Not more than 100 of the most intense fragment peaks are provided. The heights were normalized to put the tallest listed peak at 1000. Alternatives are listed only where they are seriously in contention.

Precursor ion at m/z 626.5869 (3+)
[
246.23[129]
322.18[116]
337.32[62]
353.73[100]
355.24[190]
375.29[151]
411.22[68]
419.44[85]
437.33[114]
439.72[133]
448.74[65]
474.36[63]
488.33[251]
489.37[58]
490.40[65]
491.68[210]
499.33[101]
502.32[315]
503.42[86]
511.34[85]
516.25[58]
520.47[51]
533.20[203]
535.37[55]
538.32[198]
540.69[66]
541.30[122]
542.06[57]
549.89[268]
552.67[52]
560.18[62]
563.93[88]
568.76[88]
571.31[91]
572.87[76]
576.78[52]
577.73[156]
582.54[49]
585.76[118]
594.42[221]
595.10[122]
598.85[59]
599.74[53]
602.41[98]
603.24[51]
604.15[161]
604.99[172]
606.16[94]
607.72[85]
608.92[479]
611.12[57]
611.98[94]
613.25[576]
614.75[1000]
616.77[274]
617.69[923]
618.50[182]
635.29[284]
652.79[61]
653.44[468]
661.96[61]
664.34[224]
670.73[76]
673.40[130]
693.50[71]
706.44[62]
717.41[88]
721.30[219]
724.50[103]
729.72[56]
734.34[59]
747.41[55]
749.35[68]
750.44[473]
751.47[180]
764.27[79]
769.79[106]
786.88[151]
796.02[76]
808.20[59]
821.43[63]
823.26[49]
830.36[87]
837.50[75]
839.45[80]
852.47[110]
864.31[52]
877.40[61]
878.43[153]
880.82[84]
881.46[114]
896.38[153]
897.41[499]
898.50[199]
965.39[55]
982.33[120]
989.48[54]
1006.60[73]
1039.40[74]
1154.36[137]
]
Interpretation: VGMNMSNFTGDADTDM[Oxidation]R (confidence 99%)
Monoisotopic mass: 1876.7390 Da
Neutral mass: 1876.739 Da
Stretches of unproven order: V1-M3, N4-M5, S6-N7, M16-R17
Peak annotations: y2 = 322.18, y3 = 437.33, y8^2 = 448.74, b9^2 = 491.68, y9^2 = 499.33, b5-NH3 = 516.25, b5 = 533.20, y4 = 538.32, y10^2 = 572.87, b11^2 = 577.73, b12^2 = 613.25, y5-H2O = 635.29, y5 = 653.44, y12^2 = 673.40, b7-NH3 = 717.41, b14^2 = 721.30, y6 = 724.50, b7 = 734.34, y14^2 = 796.02, y7-H2O = 821.43, y7 = 839.45, b16^2 or y15-H2O^2 = 852.47, b8 = 881.46, y8 = 896.38, b9 = 982.33, b10 = 1039.40, b11 = 1154.36

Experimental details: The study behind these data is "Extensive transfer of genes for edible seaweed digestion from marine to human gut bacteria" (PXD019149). The origin of the sample is Bacteroides thetaiotaomicron. Experimental condition: strain: 3731. enzyme=trypsin. MS instrument: LTQ Orbitrap Classic | fragmentation: CID. MS2 resolution: low (0.5 m/z tolerance).